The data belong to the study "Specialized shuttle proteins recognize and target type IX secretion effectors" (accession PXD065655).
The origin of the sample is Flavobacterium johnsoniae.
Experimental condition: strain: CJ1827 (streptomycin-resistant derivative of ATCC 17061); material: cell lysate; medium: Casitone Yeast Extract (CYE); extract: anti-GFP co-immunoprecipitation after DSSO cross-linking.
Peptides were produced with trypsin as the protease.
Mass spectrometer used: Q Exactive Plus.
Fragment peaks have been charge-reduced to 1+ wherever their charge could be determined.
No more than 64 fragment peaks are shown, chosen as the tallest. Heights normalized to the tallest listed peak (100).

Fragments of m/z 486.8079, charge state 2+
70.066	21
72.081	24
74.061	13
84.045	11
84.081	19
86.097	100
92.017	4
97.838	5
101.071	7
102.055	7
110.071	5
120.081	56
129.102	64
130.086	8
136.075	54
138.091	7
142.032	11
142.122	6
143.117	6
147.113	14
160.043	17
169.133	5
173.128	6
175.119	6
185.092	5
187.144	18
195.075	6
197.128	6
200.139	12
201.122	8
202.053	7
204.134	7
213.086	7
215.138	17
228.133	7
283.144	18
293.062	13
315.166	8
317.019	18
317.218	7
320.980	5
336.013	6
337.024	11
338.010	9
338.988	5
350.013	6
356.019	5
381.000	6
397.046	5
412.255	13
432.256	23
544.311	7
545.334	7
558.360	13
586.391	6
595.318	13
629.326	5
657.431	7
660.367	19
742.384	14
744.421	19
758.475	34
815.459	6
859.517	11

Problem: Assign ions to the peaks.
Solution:
y(1)	147.113
y(3)	317.218
y(5)	558.360
y(6)	657.431
y(7)	758.475
y(8)	859.517
b(2)	215.138
y(1)-H2O	129.102
y(1)-NH3	130.086
b(2)-H2O	197.128
a(2)	187.144
internal LQGI	412.255
Imm-V	72.081
Imm-T	74.061
Imm-Q-NH3	84.045
Imm-K-NH3	84.081
Imm-L/I	86.097
Imm-Q	101.071

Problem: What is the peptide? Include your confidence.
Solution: LTTVLQGIK
Conf.: 0.99

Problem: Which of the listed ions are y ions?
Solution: y1, y3, y5, y6, y7 and y8.

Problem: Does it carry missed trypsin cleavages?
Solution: Missed sites: 0.

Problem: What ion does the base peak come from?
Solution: m/z 86.097, ion Imm-L/I, the immonium ion of leucine or isoleucine.